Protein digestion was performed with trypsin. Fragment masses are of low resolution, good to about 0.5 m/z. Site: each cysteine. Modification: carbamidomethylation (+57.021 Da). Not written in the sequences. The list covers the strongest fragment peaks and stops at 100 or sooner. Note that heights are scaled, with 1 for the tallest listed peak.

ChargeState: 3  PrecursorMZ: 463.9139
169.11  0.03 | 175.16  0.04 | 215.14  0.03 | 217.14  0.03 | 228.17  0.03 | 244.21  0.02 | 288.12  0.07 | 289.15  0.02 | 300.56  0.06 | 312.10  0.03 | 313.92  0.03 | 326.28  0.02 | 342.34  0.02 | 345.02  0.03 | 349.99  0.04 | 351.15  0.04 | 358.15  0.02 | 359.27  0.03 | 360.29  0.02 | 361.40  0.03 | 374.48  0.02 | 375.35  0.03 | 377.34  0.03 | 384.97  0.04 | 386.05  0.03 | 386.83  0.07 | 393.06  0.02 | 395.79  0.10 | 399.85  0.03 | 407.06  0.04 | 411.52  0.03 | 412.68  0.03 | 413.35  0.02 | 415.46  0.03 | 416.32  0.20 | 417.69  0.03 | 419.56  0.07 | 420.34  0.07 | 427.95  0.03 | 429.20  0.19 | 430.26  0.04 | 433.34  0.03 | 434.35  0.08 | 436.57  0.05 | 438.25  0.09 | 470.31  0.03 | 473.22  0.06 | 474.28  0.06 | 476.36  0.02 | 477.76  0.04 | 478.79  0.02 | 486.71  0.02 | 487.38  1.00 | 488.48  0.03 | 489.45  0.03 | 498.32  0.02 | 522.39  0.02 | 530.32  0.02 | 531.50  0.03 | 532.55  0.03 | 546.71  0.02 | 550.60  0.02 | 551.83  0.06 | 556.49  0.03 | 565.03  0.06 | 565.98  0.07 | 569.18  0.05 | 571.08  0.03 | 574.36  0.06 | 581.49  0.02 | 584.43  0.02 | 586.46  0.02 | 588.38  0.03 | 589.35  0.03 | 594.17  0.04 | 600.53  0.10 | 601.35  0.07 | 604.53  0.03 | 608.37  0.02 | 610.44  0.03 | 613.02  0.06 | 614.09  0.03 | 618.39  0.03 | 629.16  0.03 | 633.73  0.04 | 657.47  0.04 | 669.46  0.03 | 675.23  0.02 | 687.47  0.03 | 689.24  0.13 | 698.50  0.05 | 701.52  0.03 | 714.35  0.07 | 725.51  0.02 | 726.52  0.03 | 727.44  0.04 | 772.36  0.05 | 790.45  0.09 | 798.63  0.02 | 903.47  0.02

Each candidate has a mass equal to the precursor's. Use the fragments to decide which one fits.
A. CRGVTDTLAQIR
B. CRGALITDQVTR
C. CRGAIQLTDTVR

The answer is A, CRGVTDTLAQIR. Compare the matched b and y ions: 19 for A, 10 for B and 7 for C.

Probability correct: 99%
Fragment matches:
y1	175.16
b7++	395.79
y3	416.32
b4	473.22
y4	487.38
y4 iso1	488.48
b5	574.36
y5	600.53
b6	689.24
y6	701.52
b7	790.45
b8	903.47